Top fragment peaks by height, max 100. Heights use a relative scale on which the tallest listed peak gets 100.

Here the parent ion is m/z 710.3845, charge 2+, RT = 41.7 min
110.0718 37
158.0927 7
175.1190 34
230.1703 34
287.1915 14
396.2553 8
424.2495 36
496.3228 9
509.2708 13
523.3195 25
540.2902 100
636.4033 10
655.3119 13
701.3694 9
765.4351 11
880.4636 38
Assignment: [+229.1629]-GHVLEN[+0.9840]HVER
ID confidence: confident
Mods: a TMT 6/10/11-plex tag on the N-terminus and deamidation on N6
Formula: C58[13C]4H99N18[15N]O19
Precursor mass error: +5.3 ppm
Matched intensity: 98%
Bonds covered: 8 of 9
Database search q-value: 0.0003
Source protein: Inter-alpha-trypsin inhibitor heavy chain H1 (ITIH1, A0ABI8AD18)
Location: 554-563
Stretches of unproven order: V8-E9
Labelled peaks: imm H 110.0718, y_1-NH3 158.0927, y_1 175.1190, cleaved tag 230.1703, b_1 287.1915, a_2 396.2553, b_2 424.2495, b_7 2+ 509.2708, b_3 523.3195, y_4 540.2902, b_4 636.4033, y_5 655.3119, precursor-H2O 2+ 701.3694, b_5 765.4351, b_6 880.4636

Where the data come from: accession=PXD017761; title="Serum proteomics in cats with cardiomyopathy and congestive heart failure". Organism of origin: Felis catus. Peptides were produced with trypsin as the protease. Mass spectrometer used: Q Exactive.